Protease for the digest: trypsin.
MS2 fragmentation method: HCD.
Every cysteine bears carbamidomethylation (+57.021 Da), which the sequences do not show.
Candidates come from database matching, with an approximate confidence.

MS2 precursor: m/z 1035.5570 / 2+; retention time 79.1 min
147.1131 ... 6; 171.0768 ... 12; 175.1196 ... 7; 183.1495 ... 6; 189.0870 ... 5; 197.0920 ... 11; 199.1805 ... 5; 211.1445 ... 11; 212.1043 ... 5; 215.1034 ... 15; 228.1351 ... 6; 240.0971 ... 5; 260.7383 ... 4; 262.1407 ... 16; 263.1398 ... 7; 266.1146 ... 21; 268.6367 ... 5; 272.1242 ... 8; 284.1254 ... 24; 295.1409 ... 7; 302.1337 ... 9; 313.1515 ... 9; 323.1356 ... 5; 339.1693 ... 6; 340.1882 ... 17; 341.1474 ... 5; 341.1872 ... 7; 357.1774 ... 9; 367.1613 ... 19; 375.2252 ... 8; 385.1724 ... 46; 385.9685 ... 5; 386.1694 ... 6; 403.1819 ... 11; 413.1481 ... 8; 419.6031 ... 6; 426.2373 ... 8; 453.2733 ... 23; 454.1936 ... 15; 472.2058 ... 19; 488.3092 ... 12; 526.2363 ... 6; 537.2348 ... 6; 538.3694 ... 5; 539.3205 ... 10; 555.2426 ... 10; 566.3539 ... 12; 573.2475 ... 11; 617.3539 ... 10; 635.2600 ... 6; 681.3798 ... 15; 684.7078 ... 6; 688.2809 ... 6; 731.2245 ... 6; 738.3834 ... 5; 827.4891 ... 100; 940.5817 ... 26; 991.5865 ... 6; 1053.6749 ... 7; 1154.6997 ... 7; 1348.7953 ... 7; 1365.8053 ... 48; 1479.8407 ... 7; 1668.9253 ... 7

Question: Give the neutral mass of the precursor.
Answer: 2069.099 Da. Working: subtract the proton mass 1.00728 from the m/z, then multiply by 2.

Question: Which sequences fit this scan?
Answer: [+42.0106]-ATSTSTNPNTLLPLELIDK (high, 99%)

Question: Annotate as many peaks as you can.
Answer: 147.1131 (y1); 262.1407 (y2); 375.2252 (y3); 488.3092 (y4); 617.3539 (y5); 827.4891 (y7); 940.5817 (y8); 1154.6997 (y10); 1365.8053 (y12); 1479.8407 (y13); 215.1034 (b2); 302.1337 (b3); 403.1819 (b4); 197.0920 (b2-H2O); 284.1254 (b3-H2O); 385.1724 (b4-H2O); 472.2058 (b5-H2O); 573.2475 (b6-H2O); 688.2809 (b7-NH3); 171.0768 (internal TS-H2O); 183.1495 (internal LP-CO); 189.0870 (internal TS); 211.1445 (internal LP); 212.1043 (internal NP); 295.1409 (internal TNP-H2O); 313.1515 (internal TNP); 340.1882 (internal PLE); 426.2373 (internal PNTL); 453.2733 (internal LPLE); 539.3205 (internal PNTLL); 566.3539 (internal PLELI); 681.3798 (internal PLELID)

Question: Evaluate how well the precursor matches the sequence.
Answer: By calculation the m/z is 1035.5519, which means an error of +4.9 ppm.

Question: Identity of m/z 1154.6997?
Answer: You are looking at y10 at m/z 1154.6997, which corresponds to the last 10 residues (TLLPLELIDK), charge 1+.

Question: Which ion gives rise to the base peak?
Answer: m/z 827.4891, ion y7, the last 7 residues (PLELIDK), charge 1+.

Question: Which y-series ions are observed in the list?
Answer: y1, y2, y3, y4, y5, y7, y8, y10, y12 and y13.